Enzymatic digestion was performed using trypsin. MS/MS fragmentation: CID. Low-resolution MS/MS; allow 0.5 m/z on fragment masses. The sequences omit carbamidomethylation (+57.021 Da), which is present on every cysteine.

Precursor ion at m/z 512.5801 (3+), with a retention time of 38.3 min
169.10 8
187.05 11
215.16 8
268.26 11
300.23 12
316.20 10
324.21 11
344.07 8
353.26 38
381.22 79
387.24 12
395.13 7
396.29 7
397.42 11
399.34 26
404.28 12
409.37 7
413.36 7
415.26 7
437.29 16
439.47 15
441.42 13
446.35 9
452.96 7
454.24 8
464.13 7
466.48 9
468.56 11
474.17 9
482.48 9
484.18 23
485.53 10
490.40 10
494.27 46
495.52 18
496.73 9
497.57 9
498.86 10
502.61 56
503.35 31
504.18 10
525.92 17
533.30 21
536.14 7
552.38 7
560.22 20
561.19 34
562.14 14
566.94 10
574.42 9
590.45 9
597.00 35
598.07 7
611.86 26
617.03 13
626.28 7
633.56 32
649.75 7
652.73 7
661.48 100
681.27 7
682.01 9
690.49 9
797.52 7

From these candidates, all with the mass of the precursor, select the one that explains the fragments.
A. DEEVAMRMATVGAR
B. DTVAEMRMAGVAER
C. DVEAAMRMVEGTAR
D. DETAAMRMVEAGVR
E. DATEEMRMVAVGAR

The answer is DVEAAMRMVEGTAR, option C. For the b and y ions, the match counts are 6 for A, 6 for B, 16 for C, 4 for D and 6 for E.

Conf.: near certain
Identified fragments: y4 404.28 | y5 +E 533.30 | y9(2+) 525.92 | y10(2+) +A 561.19 | y11(2+) +A 597.00 | y12(2+) +E 661.48 | b2 +DV 215.16 | b3 +E 344.07 | b4 +A 415.26 | b8(2+) 452.96 | b9(2+) +V 502.61 | b10(2+) +E 566.94 | b13(2+) +GTA 681.27 | y10-18(2+) 552.38 | a2 187.05 | a3 316.20